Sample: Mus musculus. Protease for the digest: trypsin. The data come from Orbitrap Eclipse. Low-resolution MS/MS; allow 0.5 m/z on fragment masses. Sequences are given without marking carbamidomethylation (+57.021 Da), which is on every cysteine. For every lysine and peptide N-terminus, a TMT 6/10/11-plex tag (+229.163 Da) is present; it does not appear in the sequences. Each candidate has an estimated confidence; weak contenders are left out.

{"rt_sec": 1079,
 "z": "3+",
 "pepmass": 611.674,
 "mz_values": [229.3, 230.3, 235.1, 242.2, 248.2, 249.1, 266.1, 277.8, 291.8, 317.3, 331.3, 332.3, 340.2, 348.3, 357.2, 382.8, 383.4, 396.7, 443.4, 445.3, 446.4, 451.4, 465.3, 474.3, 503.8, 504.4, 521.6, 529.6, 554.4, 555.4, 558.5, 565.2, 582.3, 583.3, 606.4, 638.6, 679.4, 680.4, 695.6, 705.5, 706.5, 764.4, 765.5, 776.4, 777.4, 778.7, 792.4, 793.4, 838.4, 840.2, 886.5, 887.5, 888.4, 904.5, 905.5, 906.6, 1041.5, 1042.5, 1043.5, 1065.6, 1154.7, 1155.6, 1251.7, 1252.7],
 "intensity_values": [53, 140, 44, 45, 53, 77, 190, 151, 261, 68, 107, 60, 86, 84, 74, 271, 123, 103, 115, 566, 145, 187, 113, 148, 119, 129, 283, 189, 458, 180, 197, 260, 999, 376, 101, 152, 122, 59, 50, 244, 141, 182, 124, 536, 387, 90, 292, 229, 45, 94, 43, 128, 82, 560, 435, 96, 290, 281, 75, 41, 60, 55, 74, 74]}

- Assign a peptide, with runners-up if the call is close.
  TNHPLHQAFLQAAR (0.99)

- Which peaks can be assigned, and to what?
  229.3  y2-NH3
291.8  b3++
317.3  y3
331.3  b1
340.2  b4++
396.7  b5++
445.3  y4 or b2
465.3  b6++
521.6  y9++
529.6  b7++
554.4  a3
558.5  y5
582.3  b3
583.3  b3 13C
638.6  b9++
679.4  b4
680.4  b4 13C
705.5  y6
706.5  y6 13C
776.4  y7
792.4  b5
887.5  y8-NH3
888.4  y8-NH3 13C
904.5  y8
1041.5  y9
1154.7  y10
1155.6  y10 13C
1251.7  y11

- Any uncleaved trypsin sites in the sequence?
  Missed cleavages: none.

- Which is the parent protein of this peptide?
  Choline dehydrogenase, mitochondrial (Chdh, Q8BJ64), residues 196 to 209.

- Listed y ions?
  y3, y5, y6, y7, y8, y9, y10 and y11.

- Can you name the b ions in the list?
  b1, b3, b4, b5, b6, b7 and b9.